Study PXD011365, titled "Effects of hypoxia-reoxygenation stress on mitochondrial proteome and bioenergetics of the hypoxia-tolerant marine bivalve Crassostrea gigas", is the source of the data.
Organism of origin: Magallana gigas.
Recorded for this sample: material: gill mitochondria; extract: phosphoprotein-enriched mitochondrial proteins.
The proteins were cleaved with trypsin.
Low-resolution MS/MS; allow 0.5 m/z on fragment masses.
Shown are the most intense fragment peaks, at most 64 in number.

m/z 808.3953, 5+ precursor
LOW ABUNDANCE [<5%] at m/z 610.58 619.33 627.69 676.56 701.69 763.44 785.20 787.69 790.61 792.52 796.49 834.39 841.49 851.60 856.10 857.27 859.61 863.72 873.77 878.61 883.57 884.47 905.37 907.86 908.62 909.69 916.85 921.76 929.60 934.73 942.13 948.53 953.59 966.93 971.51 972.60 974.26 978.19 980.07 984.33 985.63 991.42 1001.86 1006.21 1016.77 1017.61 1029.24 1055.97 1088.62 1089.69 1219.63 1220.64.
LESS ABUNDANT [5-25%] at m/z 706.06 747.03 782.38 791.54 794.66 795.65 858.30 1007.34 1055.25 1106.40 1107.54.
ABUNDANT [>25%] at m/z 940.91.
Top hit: AFEEAASGIDDIPFGVTSEADLFKEYEVESDGIVLFK
Probability: 90%
Calculated mass: 4036.9357 Da | Precursor error: +1.1 ppm | Bond coverage: 7 of 36 | Precursor neutral mass: 4036.940 Da | Residues the ladder does not order: A1-G8, D11-I12, P13-E29, G32-K37
Annotation:
676.56: y6
791.54: y7
878.61: y8
940.91: y25^3
1055.25: y28^3
763.44: b8
991.42: b10
1219.63: b12
792.52: y7 isotope
1220.64: b12 isotope